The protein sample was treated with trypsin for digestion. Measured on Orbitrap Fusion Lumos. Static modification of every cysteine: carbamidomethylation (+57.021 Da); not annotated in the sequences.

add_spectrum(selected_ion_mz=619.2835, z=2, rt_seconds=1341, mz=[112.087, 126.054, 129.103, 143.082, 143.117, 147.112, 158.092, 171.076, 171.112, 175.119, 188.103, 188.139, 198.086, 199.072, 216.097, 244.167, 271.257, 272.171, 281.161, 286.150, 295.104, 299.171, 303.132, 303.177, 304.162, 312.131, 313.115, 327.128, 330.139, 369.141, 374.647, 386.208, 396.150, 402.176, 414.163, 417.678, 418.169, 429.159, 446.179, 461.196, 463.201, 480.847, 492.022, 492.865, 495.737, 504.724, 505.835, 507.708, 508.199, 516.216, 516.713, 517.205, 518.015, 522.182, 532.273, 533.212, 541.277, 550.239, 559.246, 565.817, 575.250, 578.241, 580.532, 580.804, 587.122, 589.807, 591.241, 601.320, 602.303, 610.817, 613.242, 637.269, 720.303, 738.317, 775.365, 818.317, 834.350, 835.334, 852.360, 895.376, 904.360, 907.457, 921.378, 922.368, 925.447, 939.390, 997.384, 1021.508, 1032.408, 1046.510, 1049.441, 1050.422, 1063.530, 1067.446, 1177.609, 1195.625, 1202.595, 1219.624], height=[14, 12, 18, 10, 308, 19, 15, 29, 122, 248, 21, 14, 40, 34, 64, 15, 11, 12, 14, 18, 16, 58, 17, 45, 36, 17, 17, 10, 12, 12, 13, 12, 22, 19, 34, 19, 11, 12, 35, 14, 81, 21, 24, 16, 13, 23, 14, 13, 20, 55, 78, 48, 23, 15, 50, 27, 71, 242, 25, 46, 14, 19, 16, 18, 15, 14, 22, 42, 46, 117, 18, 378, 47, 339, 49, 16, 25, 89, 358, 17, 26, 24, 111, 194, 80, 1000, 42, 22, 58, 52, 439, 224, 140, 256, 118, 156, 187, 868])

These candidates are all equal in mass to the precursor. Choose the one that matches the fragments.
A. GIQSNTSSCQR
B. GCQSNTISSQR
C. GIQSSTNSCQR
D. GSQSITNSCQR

Selected: A, GIQSNTSSCQR. The matched b and y ions number 13 for A, 2 for B, 11 for C and 5 for D.

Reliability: near certain
What each peak is:
112.087: immonium R-NH3
143.117: a2
158.092: y1-NH3
171.112: b2
175.119: y1
188.103: int(QS-CO)
198.086: int(QS-H2O)
216.097: int(QS)
281.161: b3-H2O
286.150: y2-NH3
299.171: b3
303.132: int(SNT)
303.177: y2
312.131: int(QSN-H2O)
330.139: int(QSN)
386.208: b4
417.678: y7-H2O(2+)
418.169: y7-NH3(2+)
446.179: y3-NH3
461.196: y8-H2O(2+)
463.201: y3
533.212: y4-NH3
550.239: y4
637.269: y5
720.303: y6-H2O
738.317: y6
775.365: b8
834.350: y7-H2O
835.334: y7-NH3
852.360: y7
921.378: y8-H2O
922.368: y8-NH3
939.390: y8
1049.441: y9-H2O
1050.422: y9-NH3
1067.446: y9